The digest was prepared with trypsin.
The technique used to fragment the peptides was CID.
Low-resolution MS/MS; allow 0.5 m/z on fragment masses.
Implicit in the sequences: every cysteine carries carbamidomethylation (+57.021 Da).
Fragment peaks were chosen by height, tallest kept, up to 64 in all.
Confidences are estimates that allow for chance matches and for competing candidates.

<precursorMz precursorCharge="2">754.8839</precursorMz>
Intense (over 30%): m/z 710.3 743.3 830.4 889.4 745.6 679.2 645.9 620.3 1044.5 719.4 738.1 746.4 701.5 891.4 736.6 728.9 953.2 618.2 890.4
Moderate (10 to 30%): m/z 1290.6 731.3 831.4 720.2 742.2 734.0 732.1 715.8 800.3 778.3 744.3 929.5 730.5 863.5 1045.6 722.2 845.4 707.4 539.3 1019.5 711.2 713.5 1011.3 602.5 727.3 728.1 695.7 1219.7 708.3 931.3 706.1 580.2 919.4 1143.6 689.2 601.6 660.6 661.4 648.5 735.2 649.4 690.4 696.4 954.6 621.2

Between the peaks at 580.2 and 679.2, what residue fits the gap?
Subtraction gives 99.0, which matches the residue mass of valine (V) (99.1).

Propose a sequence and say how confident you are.
FAFVDVSPEELQK, probability 0.99

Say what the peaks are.
580.2 b5
645.9 y11^2+
679.2 b6
743.3 y6
744.3 y6 M+1
745.6 prec-H2O^2+
830.4 y7
831.4 y7 M+1
845.4 b8-H2O
863.5 b8
929.5 y8
1044.5 y9
1045.6 y9 M+1
1143.6 y10
1290.6 y11

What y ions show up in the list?
y6, y7, y8, y9, y10 and y11.

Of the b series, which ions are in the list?
b5, b6 and b8.

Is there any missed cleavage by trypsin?
No.

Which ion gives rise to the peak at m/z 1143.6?
mz=1143.6; ion=y10; description=the last 10 residues (VDVSPEELQK), charge 1+